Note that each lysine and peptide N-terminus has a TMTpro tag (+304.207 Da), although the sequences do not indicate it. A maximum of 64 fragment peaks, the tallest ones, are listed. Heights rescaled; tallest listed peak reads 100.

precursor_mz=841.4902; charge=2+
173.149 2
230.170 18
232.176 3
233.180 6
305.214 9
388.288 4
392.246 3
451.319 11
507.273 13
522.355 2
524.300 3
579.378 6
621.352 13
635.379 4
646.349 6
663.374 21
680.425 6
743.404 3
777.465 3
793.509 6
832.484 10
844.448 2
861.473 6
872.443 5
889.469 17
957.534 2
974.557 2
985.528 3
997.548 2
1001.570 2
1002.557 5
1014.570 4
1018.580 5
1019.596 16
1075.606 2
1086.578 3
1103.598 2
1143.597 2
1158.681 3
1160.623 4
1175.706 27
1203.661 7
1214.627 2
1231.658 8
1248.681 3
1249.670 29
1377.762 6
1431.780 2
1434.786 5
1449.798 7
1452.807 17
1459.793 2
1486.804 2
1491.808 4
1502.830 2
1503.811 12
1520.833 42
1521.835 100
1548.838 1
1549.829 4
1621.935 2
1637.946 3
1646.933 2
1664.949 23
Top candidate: SDRPELTGAK
Confidence: confident, 99%
Mods: only the fixed ones
Theoretical neutral mass: 1680.9656 Da
Precursor mass error: +0.2 ppm
Backbone bonds with an ion: 8 of 9
Neutral mass: 1680.966 Da
Peak identities: 451.319: y1+, 522.355: y2+, 579.378: y3+, 680.425: y4+, 793.509: y5+, 1019.596: y7+, 1175.706: y8+, 392.246: b1+, 507.273: b2+, 663.374: b3+, 889.469: b5+, 1002.557: b6+, 1103.598: b7+, 1160.623: b8+, 1231.658: b9+, 1158.681: y8-NH3+, 646.349: b3-NH3+, 743.404: b4-NH3+, 872.443: b5-NH3+, 985.528: b6-NH3+, 1086.578: b7-NH3+, 1143.597: b8-NH3+, 1214.627: b9-NH3+, 635.379: a3+, 861.473: a5+, 974.557: a6+, 1075.606: a7+, 1203.661: a9+, 832.484: precursor-H2O++, 305.214: cleaved tag

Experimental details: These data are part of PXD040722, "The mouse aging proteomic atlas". Taxon: Mus musculus. The sample: strain: C57BL/6J; genotype: wild type; mixed in run: ages 6, 15, 24 and 30 months. Cleaved with trypsin. The peptides were measured on Orbitrap Fusion Lumos.